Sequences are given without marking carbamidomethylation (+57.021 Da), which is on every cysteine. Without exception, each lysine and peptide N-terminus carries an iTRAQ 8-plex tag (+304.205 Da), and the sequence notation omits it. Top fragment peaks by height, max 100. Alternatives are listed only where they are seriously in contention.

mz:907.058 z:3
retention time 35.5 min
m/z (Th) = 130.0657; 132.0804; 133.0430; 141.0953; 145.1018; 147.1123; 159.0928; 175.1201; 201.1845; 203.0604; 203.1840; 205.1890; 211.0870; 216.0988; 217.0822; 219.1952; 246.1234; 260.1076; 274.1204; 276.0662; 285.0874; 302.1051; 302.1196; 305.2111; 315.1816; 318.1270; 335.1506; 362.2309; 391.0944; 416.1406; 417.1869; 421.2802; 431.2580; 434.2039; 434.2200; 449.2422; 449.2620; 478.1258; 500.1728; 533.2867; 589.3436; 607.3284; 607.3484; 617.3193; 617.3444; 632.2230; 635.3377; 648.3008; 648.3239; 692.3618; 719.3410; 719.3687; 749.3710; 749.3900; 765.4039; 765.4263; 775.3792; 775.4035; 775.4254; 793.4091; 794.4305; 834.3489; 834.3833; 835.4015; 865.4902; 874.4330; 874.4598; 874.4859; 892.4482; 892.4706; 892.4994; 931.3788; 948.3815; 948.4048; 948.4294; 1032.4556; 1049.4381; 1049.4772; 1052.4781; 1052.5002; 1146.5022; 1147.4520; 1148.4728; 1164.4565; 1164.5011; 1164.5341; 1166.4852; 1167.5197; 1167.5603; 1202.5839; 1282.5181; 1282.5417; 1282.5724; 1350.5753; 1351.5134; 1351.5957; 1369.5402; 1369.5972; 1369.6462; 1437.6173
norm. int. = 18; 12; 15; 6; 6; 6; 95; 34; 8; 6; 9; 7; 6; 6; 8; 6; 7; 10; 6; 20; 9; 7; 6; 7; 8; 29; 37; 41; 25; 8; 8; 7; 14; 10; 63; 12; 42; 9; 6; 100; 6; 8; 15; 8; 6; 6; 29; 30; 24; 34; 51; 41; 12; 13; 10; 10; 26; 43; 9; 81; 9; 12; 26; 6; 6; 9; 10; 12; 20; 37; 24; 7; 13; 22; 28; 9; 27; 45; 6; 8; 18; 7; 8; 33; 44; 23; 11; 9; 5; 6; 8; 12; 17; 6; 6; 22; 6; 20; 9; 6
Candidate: GSWGTVCDDSWDTNDADVVCR
Certainty: 0.99
Other candidates: -
Modifications: only the fixed ones; Molecular formula: C105[13C]7H167N32[15N]O42S2; Cleavages seen: 20 of 20; Neutral mass: 2718.152 Da
Ion assignments: imm(C(cam)) (133.0430) | imm(W) (159.0928) | y1 (175.1201) | internal TN (216.0988) | internal DT (217.0822) | internal SW-CO (246.1234) | internal VC (260.1076) | internal SW (274.1204) | internal CD (276.0662) | tag ion (305.2111) | y2-NH3 (318.1270) | y2 (335.1506) | b1 (362.2309) | internal CDD (391.0944) | internal NDAD (416.1406) | y3-NH3 (417.1869) | b2-H2O (431.2580) | y3 (434.2200) | b2 (449.2620) | internal CDDS (478.1258) | y4 (533.2867) | a3 (607.3484) | b3-H2O (617.3444) | b3 (635.3377) | y5 (648.3239) | b4 (692.3618) | y6 (719.3410) | a5 (765.4263) | b5-H2O (775.4035) | b5 (793.4091) | y14++ (834.3489) | y7 (834.3833) | b6-H2O (874.4598) | b6 (892.4706) | y8-NH3 (931.3788) | y8 (948.4294) | y9-NH3 (1032.4556) | y9 (1049.4772) | b7 (1052.5002) | y10-H2O (1146.5022) | y10-NH3 (1147.4520) | y10 (1164.5011) | b8 (1167.5603) | b9 (1282.5724) | y11 (1350.5753) | b10-H2O (1351.5957) | b10 (1369.5972) | y12 (1437.6173)

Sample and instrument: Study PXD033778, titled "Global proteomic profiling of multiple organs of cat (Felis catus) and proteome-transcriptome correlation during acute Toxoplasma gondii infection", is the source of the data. Sample source (organism): Felis catus. Experimental condition: time: 7 days post-infection. The sample was digested using trypsin. Acquisition was done on TripleTOF 5600.